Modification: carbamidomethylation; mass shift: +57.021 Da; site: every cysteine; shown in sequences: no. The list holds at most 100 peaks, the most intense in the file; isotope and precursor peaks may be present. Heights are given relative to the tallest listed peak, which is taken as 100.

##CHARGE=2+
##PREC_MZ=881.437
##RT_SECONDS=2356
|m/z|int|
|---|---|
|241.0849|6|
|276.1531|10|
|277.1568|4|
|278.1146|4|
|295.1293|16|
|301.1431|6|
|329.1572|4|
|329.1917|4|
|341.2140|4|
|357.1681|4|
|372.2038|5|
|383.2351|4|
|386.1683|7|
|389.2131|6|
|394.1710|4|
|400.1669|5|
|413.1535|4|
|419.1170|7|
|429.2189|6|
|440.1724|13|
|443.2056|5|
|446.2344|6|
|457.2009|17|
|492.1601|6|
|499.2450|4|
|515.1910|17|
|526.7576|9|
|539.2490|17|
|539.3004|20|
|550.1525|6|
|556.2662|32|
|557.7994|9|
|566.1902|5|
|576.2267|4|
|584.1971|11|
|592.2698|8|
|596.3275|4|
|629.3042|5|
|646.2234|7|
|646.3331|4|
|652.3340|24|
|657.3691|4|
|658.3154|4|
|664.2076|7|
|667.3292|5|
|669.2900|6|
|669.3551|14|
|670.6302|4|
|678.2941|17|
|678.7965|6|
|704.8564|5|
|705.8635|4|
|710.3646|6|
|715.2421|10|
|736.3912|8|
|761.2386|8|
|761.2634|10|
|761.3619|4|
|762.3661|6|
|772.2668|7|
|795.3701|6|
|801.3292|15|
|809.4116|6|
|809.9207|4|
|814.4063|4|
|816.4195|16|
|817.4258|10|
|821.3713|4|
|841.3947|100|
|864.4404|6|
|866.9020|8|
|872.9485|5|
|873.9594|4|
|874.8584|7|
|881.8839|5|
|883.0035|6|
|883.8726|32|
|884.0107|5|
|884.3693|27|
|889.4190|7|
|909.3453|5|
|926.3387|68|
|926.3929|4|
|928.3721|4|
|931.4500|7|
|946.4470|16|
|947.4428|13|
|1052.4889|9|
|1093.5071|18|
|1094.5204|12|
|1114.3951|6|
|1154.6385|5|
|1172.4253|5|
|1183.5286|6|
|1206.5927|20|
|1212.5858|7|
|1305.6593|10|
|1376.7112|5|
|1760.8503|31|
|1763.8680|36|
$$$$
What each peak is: 276.15 -> y2 | 646.33 -> y5 | 761.36 -> y6 | 889.42 -> y7 | 946.45 -> y8 | 1093.51 -> y9 | 1206.59 -> y10 | 1305.66 -> y11 | 386.17 -> b4 | 457.20 -> b5 | 556.27 -> b6 | 669.36 -> b7 | 816.42 -> b8 | 629.30 -> y5-17 | 440.17 -> b5-17 | 341.21 -> int GAVI | 446.23 -> int IFGQ | 277.16 -> y2 isotope | 817.43 -> b8 isotope | 947.44 -> y8 isotope
Best match: DNVGAVIFGQDQEIKE
How sure: 99%
Alternative assignments: none found
Mods: none | Share of listed intensity explained: 22% | Bond coverage: 9 of 15 | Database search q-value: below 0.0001 | Protein match: ATP synthase subunit alpha (atpA, B8H5I2) | Taxon: Caulobacter vibrioides | Stretches of unproven order: D1-G4, Q12-I14, K15-E16

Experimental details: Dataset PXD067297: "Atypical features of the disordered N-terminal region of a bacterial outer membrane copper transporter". Organism: Caulobacter vibrioides NA1000. Sample conditions: strain: NA1000; medium: PYE. The protease here was trypsin. The experiment used timsTOF Pro as its mass spectrometer.